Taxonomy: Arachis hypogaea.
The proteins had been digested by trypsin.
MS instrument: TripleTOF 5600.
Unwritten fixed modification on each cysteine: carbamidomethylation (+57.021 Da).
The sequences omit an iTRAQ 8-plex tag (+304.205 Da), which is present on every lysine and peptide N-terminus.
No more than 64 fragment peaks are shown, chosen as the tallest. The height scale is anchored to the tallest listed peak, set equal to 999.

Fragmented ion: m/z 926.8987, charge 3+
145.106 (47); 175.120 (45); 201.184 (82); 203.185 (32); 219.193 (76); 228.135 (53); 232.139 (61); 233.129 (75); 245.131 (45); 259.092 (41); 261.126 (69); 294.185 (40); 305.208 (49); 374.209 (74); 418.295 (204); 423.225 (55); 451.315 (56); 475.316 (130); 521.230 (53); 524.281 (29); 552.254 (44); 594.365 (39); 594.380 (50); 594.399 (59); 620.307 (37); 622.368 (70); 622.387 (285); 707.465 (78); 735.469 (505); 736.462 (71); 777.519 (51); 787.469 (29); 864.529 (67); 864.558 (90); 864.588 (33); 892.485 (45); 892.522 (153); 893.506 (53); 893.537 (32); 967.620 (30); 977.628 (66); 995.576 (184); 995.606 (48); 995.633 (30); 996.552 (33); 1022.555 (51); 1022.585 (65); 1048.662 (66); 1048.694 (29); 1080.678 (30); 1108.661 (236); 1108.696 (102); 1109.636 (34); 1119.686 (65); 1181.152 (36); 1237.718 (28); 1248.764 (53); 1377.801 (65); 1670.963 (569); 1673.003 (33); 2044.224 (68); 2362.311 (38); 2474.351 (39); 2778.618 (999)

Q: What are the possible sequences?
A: LGFLPYLPPVEEAAISGLKR
Confidence: 99%
Also possible: nothing close

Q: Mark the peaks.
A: y1 = 175.120, internal EE = 259.092, b1 = 418.295, b2 = 475.316, a3 = 594.399, b3 = 622.387, b4 = 735.469, y4 = 777.519, y12++ = 787.469, y5 = 864.558, y14++ = 892.522, y6 = 977.628, b6 = 995.576, y16++ = 1022.585, y7 = 1048.662, b7 = 1108.661, y19++ = 1181.152, y9 = 1248.764, y10 = 1377.801, y13 = 1670.963, parent = 2778.618

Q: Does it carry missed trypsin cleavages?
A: Uncut after K19; total 1.